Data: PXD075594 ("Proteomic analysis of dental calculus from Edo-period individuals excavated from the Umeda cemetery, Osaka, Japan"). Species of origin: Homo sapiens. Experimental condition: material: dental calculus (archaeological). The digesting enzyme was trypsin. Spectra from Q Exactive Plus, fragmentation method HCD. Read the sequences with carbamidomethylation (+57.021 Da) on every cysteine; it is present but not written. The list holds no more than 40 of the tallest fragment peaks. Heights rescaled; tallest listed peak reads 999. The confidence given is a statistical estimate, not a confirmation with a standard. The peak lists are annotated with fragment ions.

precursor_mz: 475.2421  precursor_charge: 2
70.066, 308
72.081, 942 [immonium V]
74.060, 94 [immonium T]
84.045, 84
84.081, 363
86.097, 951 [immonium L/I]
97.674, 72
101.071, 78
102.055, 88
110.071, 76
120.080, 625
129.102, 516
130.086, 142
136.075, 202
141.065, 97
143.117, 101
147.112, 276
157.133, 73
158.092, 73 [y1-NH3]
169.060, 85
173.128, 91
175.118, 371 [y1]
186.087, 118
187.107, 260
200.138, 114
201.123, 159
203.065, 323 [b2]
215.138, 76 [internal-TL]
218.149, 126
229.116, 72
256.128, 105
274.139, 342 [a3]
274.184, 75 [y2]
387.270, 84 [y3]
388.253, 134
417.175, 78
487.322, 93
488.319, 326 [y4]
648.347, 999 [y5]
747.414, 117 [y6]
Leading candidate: SN(+0.98)VCTLVR (very strong)
Modifications: deamidation on N2 | Chemical formula: C38H68N12O14S | Monoisotopic mass: 948.4699 Da | Precursor error: -0.2 ppm | Backbone bonds with an ion: 6 of 7 | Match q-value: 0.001 | From protein: Neutrophil elastase (ELANE, P08246) | Residues: 184-191 | Measured neutral mass: 948.470 Da | Residues whose order the peaks leave open: S1-N2